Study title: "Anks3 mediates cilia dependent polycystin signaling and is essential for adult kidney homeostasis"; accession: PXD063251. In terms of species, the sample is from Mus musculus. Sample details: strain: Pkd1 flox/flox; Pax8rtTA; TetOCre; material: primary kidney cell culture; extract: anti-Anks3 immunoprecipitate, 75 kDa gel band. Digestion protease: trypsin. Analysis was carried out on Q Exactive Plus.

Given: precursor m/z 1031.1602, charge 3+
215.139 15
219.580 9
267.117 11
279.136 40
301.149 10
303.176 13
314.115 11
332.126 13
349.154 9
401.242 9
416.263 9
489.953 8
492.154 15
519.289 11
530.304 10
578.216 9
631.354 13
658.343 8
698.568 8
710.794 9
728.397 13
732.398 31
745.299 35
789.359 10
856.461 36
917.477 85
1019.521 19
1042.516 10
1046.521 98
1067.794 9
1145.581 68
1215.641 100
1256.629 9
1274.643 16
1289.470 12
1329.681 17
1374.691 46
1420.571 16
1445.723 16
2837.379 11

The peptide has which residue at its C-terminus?
It is arginine (R).

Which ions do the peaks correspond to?
y(2) +QR 303.176, y(3) +L 416.263, y(4) +N 530.304, y(5) +T 631.354, y(6) +T 732.398, y(8) +GQ 917.477, y(9) +E 1046.521, y(10) +V 1145.581, y(12) +TQ 1374.691, y(13) +A 1445.723, b(3) +EAM 332.126, b(4) +C(+57.02) 492.154, b(7) +PGV 745.299, b(14) 1420.571, y(11)-NH3 1256.629, b(3)-H2O 314.115, b(13)-H2O 1289.470, int(ATQ) 301.149, int(SSLL) 401.242

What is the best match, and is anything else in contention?
EAMC(+57.02)PGVSGEDSSLLLATQVEGQTTNLQR (secure, 99%)

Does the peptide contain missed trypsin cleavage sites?
No missed sites.